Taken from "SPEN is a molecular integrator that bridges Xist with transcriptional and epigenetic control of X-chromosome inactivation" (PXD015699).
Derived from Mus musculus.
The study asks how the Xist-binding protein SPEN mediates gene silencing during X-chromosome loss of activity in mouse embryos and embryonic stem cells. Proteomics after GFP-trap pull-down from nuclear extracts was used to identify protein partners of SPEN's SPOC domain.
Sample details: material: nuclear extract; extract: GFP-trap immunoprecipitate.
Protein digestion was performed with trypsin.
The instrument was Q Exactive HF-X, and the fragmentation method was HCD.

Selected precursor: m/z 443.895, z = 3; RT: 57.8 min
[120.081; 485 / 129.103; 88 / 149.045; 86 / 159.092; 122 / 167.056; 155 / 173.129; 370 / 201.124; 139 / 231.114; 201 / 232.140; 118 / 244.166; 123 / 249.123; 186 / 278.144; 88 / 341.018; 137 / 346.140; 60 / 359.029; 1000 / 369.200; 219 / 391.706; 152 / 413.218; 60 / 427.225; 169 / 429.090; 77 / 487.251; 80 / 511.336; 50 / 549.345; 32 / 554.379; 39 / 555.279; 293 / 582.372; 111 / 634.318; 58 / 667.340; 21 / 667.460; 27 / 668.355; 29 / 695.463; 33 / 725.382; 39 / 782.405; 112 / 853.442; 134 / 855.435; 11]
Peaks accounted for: y(2) at 232.14 | y(3) at 369.20 | y(4) at 555.28 | y(4)^2 at 278.14 | y(6) at 725.38 | y(7) at 782.41 | y(7)^2 at 391.71 | y(8) at 853.44 | y(8)^2 at 427.23 | b(3)-18 at 346.14 | a(2) at 249.12 | internal SL-28 at 173.13 | internal SL at 201.12 | F immonium at 120.08 | W immonium at 159.09
Proposed peptide: EFSLAGGIWHGR, probability 99%
Theoretical neutral mass: 1328.6626 Da
Matched intensity: 53%
Bonds covered: 6 of 11
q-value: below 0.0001
Residues whose order the peaks leave open: E1-L4, G7-I8, G11-R12